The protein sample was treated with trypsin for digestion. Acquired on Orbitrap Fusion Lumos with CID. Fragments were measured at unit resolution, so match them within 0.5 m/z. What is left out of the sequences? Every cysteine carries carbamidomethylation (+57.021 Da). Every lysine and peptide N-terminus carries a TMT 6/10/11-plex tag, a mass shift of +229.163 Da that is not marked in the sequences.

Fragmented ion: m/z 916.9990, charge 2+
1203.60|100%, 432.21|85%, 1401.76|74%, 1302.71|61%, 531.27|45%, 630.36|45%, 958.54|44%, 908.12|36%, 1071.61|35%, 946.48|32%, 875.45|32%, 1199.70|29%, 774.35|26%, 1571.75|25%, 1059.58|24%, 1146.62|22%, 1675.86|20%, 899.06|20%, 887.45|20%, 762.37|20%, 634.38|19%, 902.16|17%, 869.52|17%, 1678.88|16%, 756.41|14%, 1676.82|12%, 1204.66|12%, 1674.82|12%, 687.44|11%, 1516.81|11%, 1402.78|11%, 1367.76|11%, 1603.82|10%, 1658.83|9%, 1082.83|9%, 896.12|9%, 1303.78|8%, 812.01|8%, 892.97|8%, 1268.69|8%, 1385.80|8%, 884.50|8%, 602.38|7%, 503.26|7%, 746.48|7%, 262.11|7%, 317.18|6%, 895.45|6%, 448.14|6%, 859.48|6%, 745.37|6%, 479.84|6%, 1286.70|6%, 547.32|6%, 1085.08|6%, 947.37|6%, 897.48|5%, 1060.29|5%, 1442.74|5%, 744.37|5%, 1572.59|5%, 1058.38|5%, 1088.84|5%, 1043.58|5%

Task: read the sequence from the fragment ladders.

With a charge of 2+, the precursor at m/z 916.9990 amounts to 1831.983 Da as a neutral molecule.

y ions read from the C-terminal end; the starting point is water plus a proton (19.018):
y2 262.11: +243.09 = a gap, perhaps D + Q, or E + N, or G + W, or R + S
y ion 448.14: +186.03 = a gap, perhaps W, or A + D, or E + G, or S + V
y ion 547.32: +99.18 = V
y ion 634.38: +87.06 = S
y ion 762.37: +127.99 = Q
y ion 875.45: +113.08 = L/I
y ion 946.48: +71.03 = A
y ion 1059.58: +113.10 = L/I
y ion 1146.62: +87.04 = S
y ion 1203.60: +56.98 = G
y ion 1302.71: +99.11 = V
y ion 1401.76: +99.05 = V
y ion 1516.81: +115.05 = D
Remainder from the last y ion to MH+: 316.18 = S with the terminal +229.16

b ions in order from the N-terminus, measured from a proton (1.007):
b1 317.18: +316.17 = S with the terminal +229.16
b2 432.21: +115.03 = D
b3 531.27: +99.06 = V
b4 630.36: +99.09 = V
b5 687.44: +57.08 = G
b6 774.35: +86.91 = S
b7 887.45: +113.10 = L/I
b8 958.54: +71.09 = A
b9 1071.61: +113.07 = L/I
b10 1199.70: +128.09 = Q
b11 1286.70: +87.00 = S
b12 1385.80: +99.10 = V
b13 1442.74: +56.94 = G
b14 1571.75: +129.01 = E
b15 1658.83: +87.08 = S
Remaining mass between the last b ion and MH+ - H2O: 156.15 = R

The peptide SDVVGSLALQSVGESR is the match, with a theoretical mass of 1831.984 Da. The masses do not tell L from I, so that choice is not read from the ladders.

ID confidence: confident, 99%
Matched peaks: {"1203.60": "y12", "432.21": "b2", "1401.76": "y14", "1302.71": "y13", "531.27": "b3", "630.36": "b4", "958.54": "b8", "908.12": "p-H2O(2+)", "1071.61": "b9", "946.48": "y9", "875.45": "y8", "1199.70": "b10", "774.35": "b6", "1571.75": "b14", "1059.58": "y10", "1146.62": "y11", "887.45": "b7", "762.37": "y7", "634.38": "y6", "869.52": "b7-H2O", "756.41": "b6-H2O", "1204.66": "y12 iso1", "687.44": "b5", "1516.81": "y15", "1402.78": "y14 iso1", "1367.76": "b12-H2O", "1658.83": "b15", "1303.78": "y13 iso1", "1268.69": "b11-H2O", "1385.80": "b12", "503.26": "a3", "746.48": "a6", "262.11": "y2", "317.18": "b1", "448.14": "y4", "859.48": "a7", "745.37": "y7-NH3", "1286.70": "b11", "547.32": "y5", "947.37": "y9 iso1", "1442.74": "b13", "744.37": "y7-H2O", "1572.59": "b14 iso1", "1043.58": "a9"}